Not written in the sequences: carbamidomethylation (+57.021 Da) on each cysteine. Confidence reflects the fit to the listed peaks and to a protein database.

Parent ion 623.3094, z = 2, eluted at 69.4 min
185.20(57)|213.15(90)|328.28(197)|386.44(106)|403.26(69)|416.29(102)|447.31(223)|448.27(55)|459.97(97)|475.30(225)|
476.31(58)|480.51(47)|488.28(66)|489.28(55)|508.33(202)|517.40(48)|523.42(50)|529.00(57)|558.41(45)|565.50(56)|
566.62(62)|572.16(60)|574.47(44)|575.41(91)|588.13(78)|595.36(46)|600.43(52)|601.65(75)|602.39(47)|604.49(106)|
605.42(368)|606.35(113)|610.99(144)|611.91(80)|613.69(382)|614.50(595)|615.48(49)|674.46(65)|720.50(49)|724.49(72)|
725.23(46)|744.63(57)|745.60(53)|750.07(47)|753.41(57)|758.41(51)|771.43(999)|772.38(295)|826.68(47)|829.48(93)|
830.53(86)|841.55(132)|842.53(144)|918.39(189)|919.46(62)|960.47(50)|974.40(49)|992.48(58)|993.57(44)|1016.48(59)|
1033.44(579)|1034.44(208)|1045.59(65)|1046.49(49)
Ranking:
1. LVDFPEEGSPR (0.99)
PTMs: none
Elemental formula: C55H84N14O19
Monoisotopic mass: 1244.6037 Da
Precursor mass error: +0.4 ppm
Bond coverage: 6 of 10
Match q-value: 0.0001
Measured neutral mass: 1244.604 Da
Order taken from the database: L1-V2, G8-S9, P10-R11
Fragment matches: y4 416.29 | y6 674.46 | y7 771.43 | y7^2 386.44 | y8 918.39 | y8^2 459.97 | y9 1033.44 | y9^2 517.40 | b2 213.15 | b3 328.28 | b4 475.30 | b9 974.40 | y7-18 753.41 | y9-17 1016.48 | y9-18^2 508.33 | a2 185.20 | a4 447.31 | precursor-18^2 614.50 | b4 isotope 476.31 | y7 isotope 772.38 | y8 isotope 919.46 | y9 isotope 1034.44

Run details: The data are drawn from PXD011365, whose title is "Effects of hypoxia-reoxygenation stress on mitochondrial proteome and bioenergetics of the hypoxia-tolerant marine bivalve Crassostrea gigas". In terms of species, the sample is from Magallana gigas. Sample conditions: material: gill mitochondria; extract: phosphoprotein-enriched mitochondrial proteins. The proteins had been digested by trypsin. Fragmented by CID. The fragment scans are low resolution (about ±0.5 m/z).